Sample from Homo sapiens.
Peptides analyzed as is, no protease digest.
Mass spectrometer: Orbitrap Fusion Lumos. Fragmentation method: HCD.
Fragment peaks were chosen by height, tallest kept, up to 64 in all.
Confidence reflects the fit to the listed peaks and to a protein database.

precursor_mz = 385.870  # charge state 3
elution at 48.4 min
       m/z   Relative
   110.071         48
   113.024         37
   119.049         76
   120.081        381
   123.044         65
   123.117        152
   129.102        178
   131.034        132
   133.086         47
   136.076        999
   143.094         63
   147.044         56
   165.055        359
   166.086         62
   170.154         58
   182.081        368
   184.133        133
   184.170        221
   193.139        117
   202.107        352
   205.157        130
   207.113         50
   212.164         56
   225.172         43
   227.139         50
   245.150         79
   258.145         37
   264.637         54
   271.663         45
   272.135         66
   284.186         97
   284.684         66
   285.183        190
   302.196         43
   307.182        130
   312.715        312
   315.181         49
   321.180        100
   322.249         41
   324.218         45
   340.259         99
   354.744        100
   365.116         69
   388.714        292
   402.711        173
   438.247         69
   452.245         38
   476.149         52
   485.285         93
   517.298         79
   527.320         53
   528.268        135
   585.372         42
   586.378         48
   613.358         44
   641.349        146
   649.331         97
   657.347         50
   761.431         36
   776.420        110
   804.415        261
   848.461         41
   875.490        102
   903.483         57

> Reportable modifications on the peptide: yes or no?
No reportable modification.

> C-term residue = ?
Y (tyrosine).

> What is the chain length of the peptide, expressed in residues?
9 residues.

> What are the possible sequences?
FSHRIYVAY
Est. probability: 99%

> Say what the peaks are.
{"y1+ +Y": 182.081, "b4+": 528.268, "b4++": 264.637, "b5+ +I": 641.349, "b5++": 321.180, "b6+ +Y": 804.415, "b6++": 402.711, "b7+ +V": 903.483, "b7++": 452.245, "a2+": 207.113, "a5+": 613.358, "a6+": 776.420, "a7+": 875.490, "imm H": 110.071, "imm F": 120.081, "imm Y": 136.076}

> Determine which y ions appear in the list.
y1.

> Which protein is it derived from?
Dolichyl-diphosphooligosaccharide--protein glycosyltransferase subunit STT3A (STT3A, P46977), residues 232 to 240.